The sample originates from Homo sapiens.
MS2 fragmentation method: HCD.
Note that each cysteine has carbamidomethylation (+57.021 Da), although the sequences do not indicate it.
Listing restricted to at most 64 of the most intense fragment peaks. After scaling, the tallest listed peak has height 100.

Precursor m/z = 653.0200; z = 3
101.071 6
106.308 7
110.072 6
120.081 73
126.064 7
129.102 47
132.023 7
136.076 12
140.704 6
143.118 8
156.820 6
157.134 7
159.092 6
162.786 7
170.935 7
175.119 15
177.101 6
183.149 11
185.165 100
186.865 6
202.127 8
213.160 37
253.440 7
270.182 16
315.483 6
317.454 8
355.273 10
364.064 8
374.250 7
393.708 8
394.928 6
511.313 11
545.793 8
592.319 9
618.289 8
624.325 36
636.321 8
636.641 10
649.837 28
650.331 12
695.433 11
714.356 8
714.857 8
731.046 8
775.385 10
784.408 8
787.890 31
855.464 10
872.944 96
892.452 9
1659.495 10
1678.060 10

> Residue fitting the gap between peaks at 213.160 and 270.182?
Subtraction gives 57.022, which matches the residue mass of glycine (G) (57.021).

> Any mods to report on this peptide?
No, nothing to report.

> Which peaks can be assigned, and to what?
H immonium at 110.072, F immonium at 120.081, y1 at 175.119, a2 at 185.165, b2 at 213.160, b3 at 270.182, y3 at 374.250, y4 at 511.313, y10^2 at 592.319, y11^2 at 649.837, y6 at 695.433, y12^2 at 714.356, y12^2 M+1 at 714.857, y13^2 at 787.890, y7 at 855.464, y15^2 at 872.944

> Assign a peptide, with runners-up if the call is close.
LVGLFEDTNLCAIHAKR (0.90)

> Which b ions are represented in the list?
b2 and b3.

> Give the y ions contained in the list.
y1, y3, y4, y6, y7, y10, y11, y12, y13 and y15.

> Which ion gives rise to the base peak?
The ion a2 accounts for m/z 185.165: the first 2 residues (LV), charge 1+, minus CO.